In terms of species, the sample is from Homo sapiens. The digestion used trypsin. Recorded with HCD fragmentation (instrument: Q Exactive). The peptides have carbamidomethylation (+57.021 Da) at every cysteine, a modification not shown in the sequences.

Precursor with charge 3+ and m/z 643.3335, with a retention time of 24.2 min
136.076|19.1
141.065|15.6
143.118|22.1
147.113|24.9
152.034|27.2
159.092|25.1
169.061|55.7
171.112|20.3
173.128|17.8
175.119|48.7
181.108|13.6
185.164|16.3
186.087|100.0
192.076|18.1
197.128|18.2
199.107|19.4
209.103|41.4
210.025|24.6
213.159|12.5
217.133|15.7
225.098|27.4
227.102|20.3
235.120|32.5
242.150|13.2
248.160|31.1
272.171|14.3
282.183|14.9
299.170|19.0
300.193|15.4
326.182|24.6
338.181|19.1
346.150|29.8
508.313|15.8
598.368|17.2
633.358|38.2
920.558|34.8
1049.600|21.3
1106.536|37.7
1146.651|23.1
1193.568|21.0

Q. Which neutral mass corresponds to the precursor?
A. It comes to 1926.979 Da, via (m/z − 1.00728) × 3.

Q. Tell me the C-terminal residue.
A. It is lysine (K).

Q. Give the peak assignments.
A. 147.113 y1, 169.061 b2-NH3, 186.087 b2, 248.160 y2, 282.183 internal LVS-H2O, 299.170 b3, 300.193 internal LVS, 338.181 internal SIH, 508.313 y4, 1106.536 y9, 1193.568 y10

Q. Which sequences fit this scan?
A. GQLVSIHSPEEQDFLTK
Estimated probability: 0.99

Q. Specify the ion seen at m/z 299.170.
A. m/z 299.170 corresponds to b3, i.e. the first 3 residues (GQL), charge 1+.

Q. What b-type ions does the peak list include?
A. b2 and b3.

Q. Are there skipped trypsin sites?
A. None.